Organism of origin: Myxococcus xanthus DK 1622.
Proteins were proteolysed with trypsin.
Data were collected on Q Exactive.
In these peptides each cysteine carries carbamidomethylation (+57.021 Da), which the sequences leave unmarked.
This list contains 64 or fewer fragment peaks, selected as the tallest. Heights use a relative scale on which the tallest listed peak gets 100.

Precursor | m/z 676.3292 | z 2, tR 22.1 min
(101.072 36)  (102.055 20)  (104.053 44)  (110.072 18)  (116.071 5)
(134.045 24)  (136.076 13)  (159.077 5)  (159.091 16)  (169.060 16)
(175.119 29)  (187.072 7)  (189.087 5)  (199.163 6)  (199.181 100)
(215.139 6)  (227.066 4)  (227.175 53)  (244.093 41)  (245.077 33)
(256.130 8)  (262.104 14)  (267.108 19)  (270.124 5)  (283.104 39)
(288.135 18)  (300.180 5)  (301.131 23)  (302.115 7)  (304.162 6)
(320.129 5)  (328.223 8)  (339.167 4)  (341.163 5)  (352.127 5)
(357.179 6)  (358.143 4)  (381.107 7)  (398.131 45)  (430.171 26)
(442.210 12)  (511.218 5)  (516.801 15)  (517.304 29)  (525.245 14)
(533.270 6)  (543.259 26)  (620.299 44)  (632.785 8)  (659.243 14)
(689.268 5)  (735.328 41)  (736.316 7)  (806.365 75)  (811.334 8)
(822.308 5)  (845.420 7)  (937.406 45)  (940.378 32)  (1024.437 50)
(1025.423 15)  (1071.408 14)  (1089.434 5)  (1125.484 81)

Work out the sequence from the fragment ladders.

Given a precursor m/z of 676.3292 and a charge of 2+, the neutral mass equals 1350.644 Da.

y series from the C-terminal end, starting value H2O + H+ (19.018):
y1 175.119: +156.101 = R
y2 304.162: +129.043 = E
y4 533.270: +229.108 = possibly Q + T (order not shown)
y5 620.299: +87.029 = S
y6 735.328: +115.029 = D
y7 806.365: +71.037 = A
y8 937.406: +131.041 = M
y9 1024.437: +87.031 = S
y10 1125.484: +101.047 = T
Difference between MH+ and the last y ion: 226.17 = possibly L/I + L/I

Here is the b series, read from the N-terminus and starting from a proton (1.007):
b2 227.175: +226.168 = possibly L/I + L/I
b3 328.223: +101.048 = T

That gives (226.168 Da)TSMADS(229.108 Da)ER; these steps do not settle the rest.

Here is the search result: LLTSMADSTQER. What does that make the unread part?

226.168 Da is LL, whose residues add up to 226.168.
229.108 Da is TQ, whose residues add up to 229.106.
The peptide's calculated mass is 1350.645 Da.

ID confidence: firm, 99%
Fragment annotation: 199.181: a2, 1125.484: y10, 806.365: y7, 227.175: b2, 1024.437: y9, 937.406: y8, 620.299: y5, 104.053: immonium M, 735.328: y6, 101.072: immonium Q, 175.119: y1, 102.055: immonium E, 328.223: b3, 187.072: AD internal, 302.115: TSM-H2O internal, 304.162: y2, 215.139: LT internal, 533.270: y4, 189.087: TS internal, 159.077: AD-CO internal, 320.129: TSM internal